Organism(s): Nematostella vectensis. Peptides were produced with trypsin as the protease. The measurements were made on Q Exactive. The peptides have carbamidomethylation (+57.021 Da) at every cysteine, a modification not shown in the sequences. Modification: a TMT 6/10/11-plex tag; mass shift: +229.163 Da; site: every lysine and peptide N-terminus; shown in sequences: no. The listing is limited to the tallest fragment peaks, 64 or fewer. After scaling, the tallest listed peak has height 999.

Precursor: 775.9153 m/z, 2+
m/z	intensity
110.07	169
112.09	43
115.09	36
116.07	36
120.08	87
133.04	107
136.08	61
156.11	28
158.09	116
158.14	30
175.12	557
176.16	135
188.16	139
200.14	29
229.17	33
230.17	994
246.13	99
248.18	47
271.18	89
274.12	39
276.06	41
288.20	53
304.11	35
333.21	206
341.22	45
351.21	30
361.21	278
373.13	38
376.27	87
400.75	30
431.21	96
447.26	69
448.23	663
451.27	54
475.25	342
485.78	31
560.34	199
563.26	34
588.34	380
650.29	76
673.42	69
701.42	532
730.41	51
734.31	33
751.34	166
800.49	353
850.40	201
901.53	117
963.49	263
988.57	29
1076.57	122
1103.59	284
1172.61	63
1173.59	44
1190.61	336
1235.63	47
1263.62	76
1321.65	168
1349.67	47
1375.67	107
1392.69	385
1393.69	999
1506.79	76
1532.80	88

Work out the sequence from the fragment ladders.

At charge 2+, a precursor m/z of 775.9153 gives a neutral mass of 1549.816 Da.

In the y series, reading runs from the C-terminus and begins at water plus a proton (19.018):
y1 175.12: +156.10 = R
y2 288.20: +113.08 = L/I
y3 448.23: +160.03 = C(+57.02)
y4 563.26: +115.03 = D
y5 650.29: +87.03 = S
y6 751.34: +101.05 = T
y7 850.40: +99.06 = V
y8 963.49: +113.09 = L/I
y9 1076.57: +113.08 = L/I
y10 1190.61: +114.04 = N
From the final y ion to the full peptide (MH+): 360.21 = M with the terminal +229.16

b-ion series, N-terminus onward, starting at 1.007 (a proton):
b1 361.21: +360.20 = M with the terminal +229.16
b2 475.25: +114.04 = N
b3 588.34: +113.09 = L/I
b4 701.42: +113.08 = L/I
b5 800.49: +99.07 = V
b6 901.53: +101.04 = T
b7 988.57: +87.04 = S
b8 1103.59: +115.02 = D
b9 1263.62: +160.03 = C(+57.02)
What is left from the last b ion to MH+ less water: 269.19 = perhaps L/I + R (order unknown)

Calculated mass 1549.816 Da; matched peptide MNLLVTSDCIR. The masses do not tell L from I, so that choice is not read from the ladders.

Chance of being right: 0.99
Fragment annotation:
112.09	immonium R-NH3
133.04	immonium C(cam)
158.09	y1-NH3
175.12	y1
230.17	whole tag
246.13	internal-CI-CO
271.18	y2-NH3
274.12	internal-CI
276.06	internal-DC
288.20	y2
304.11	internal-TSD
333.21	a1
341.22	internal-NLL
361.21	b1
431.21	y3-NH3
447.26	a2
448.23	y3
475.25	b2
560.34	a3
563.26	y4
588.34	b3
650.29	y5
673.42	a4
701.42	b4
734.31	y6-NH3
751.34	y6
800.49	b5
850.40	y7
901.53	b6
963.49	y8
988.57	b7
1076.57	y9
1103.59	b8
1172.61	y10-H2O
1173.59	y10-NH3
1190.61	y10
1235.63	a9
1263.62	b9